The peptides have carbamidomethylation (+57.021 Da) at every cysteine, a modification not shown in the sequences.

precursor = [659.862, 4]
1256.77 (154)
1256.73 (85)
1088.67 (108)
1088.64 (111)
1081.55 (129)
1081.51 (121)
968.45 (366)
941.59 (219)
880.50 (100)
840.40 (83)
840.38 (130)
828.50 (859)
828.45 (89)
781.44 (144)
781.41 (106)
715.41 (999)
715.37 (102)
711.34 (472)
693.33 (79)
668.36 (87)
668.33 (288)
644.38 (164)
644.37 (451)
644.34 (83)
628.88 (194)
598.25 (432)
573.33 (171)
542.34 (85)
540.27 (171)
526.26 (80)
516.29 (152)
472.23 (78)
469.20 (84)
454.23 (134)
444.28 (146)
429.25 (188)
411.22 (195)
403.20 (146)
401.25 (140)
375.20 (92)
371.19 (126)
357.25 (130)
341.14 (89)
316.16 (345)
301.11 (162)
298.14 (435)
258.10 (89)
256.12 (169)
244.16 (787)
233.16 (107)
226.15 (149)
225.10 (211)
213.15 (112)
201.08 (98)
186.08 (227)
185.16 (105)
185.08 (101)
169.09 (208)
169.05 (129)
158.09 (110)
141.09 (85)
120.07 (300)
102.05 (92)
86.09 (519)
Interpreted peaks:
244.16 → y2 +PK
357.25 → y3 +L
444.28 → y4 +S
573.33 → y5 +E
644.37 → y6 +A
715.41 → y7 +A
1088.64 → y10 +FIL
1256.73 → y12 +PA
628.88 → y12^2
301.11 → b3 +NAD
469.20 → b5 +PA
598.25 → b6 +E
711.34 → b7 +L
840.38 → b8 +E
1081.51 → b10 +QI
693.33 → b7-H2O
429.25 → int PAFI
540.27 → int PAELE
668.33 → int PAELEQ
Top hit: NADPAELEQIVLSPAFILAAESLPK
Confidence: firm, 99%
Modifications: none
Molecular formula: C120H194N28O38
Bond coverage: 14 of 24
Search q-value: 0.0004
From protein: Collagen alpha-3(VI) chain (COL6A3, P12111)
Measured neutral mass: 2635.419 Da
Order taken from the database: N1-D3, P4-A5, Q9-I10, V11-S13, P14-A15, F16-L18, P24-K25

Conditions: Organism(s): Homo sapiens. Peptides were identified with three search engines combined by a search-engine-independent score at 1% false discovery rate. Runs appear to be repeated analyses of one cell line without experimental groups. Sample details: strain: TIG-120; material: dermal fibroblast cells. Proteolysis: trypsin. Mass spectrometer used: TripleTOF 5600.